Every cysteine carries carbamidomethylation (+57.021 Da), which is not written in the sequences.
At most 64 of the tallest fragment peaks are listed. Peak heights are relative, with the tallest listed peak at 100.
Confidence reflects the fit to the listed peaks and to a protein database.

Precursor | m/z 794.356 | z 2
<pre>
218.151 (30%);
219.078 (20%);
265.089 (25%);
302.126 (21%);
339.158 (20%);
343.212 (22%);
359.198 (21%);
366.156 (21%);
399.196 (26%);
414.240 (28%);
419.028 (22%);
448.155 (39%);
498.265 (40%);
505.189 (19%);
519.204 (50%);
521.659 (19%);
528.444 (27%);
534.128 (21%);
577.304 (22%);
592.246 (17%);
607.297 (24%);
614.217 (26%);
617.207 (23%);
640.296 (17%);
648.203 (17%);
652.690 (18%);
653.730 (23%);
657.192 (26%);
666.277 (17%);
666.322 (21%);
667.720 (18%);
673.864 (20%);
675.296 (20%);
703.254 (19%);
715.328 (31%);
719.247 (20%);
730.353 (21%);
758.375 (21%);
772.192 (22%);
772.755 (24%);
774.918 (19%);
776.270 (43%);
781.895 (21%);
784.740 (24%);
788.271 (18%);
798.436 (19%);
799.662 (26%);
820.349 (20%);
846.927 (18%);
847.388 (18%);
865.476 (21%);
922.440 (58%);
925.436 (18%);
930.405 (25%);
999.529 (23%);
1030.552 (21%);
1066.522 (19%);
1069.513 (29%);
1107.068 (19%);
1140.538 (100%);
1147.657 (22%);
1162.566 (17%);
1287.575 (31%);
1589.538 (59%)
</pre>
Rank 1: NWM(ox)AFGAGAQESFR (confidence 0.90)
PTMs: oxidation on M3
Monoisotopic mass: 1586.6936 Da
Backbone bonds with an ion: 5 of 13
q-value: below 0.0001
Protein match: Uncharacterized protein (CCNA_03873, A0A0H3CDE0)
Precursor neutral mass: 1586.697 Da
Residues the ladder does not order: N1-W2, G6-A9, Q10-R14
Labelled peaks:
mz,ion
1140.538,y11
922.440,y9
519.204,b4
1287.575,y12
1069.513,y10
666.322,y5
666.277,b5

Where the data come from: The biological material was derived from Caulobacter vibrioides NA1000. Conditions of this sample: strain: NA1000; material: whole cells. The digest was prepared with trypsin. Measurements were performed with timsTOF Pro as the instrument.